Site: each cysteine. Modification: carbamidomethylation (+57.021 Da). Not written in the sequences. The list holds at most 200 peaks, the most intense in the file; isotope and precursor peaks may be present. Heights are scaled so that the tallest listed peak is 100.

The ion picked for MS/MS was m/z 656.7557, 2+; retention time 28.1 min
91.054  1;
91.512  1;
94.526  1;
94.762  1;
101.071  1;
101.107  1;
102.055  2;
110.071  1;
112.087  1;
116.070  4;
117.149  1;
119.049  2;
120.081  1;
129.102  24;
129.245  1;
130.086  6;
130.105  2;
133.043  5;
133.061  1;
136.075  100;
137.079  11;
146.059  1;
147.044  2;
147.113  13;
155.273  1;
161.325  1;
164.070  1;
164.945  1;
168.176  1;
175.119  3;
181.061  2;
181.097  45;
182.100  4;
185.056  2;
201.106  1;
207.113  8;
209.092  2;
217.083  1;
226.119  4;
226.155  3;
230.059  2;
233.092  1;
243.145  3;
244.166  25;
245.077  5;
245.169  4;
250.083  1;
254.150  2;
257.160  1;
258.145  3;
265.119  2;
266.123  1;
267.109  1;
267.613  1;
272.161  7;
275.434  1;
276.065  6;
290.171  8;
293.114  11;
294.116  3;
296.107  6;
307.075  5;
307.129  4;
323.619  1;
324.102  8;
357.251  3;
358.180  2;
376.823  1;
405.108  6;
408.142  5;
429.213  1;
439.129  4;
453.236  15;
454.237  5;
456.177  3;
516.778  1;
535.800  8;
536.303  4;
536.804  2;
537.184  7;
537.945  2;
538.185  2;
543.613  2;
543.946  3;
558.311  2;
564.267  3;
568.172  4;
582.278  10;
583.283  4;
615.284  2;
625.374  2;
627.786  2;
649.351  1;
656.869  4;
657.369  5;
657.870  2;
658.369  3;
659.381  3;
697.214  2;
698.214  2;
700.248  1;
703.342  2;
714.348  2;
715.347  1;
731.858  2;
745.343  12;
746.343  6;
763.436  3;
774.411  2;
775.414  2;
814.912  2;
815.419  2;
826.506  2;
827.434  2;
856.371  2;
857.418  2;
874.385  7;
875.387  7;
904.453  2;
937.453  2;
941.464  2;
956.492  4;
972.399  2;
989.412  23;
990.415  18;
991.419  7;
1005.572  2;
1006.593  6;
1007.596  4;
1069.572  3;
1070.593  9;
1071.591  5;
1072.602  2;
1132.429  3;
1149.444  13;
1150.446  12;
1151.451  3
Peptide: YCDEYEYE(me)K [highly likely]
Modified residues: methylation on E8 | Intensity explained: 59% | Bond coverage: 8 of 8 | Observed mass: 1311.497 Da
Explained peaks: immonium Y at 136.08, y1-H2O at 129.10, y7 at 989.41, y7 M+1 at 990.42, y3 at 453.24, y8 at 1149.44, y1 at 147.11, y5 at 745.34, y8 M+1 at 1150.45, EY internal at 293.11, immonium Y M+1 at 137.08, y4 at 582.28, y2 at 290.17, b2 at 324.10, y6 at 874.39, y7 M+2 at 991.42, y2-H2O at 272.16, DEYE internal at 537.18, y6 M+1 at 875.39, y1-NH3 at 130.09, CDE internal at 405.11, CD internal at 276.07, y5 M+1 at 746.34, a2 at 296.11, DEY internal at 408.14, immonium C(cam) at 133.04, y3 M+1 at 454.24, DE internal at 245.08, b3 at 439.13, b4 at 568.17, y4 M+1 at 583.28, YE(me) internal at 307.13, y4-H2O at 564.27, y8 M+2 at 1151.45, YEY internal at 456.18, EY internal M+1 at 294.12, y6-H2O at 856.37, y1-H2O M+1 at 130.11, DEYE internal M+1 at 538.19, immonium E at 102.06, EY-CO internal at 265.12, DE-CO internal at 217.08, immonium K at 101.11

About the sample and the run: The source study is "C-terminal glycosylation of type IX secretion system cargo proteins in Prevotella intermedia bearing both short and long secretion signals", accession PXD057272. Material from Prevotella intermedia ATCC 25611 = DSM 20706 was analysed. Experimental condition: strain: ATCC 25611; medium: brain-heart infusion and tryptic soy broth with hemin, vitamin K and cysteine; time: 24 h growth. Digest: trypsin. What were the spectra measured on? Orbitrap Fusion Lumos.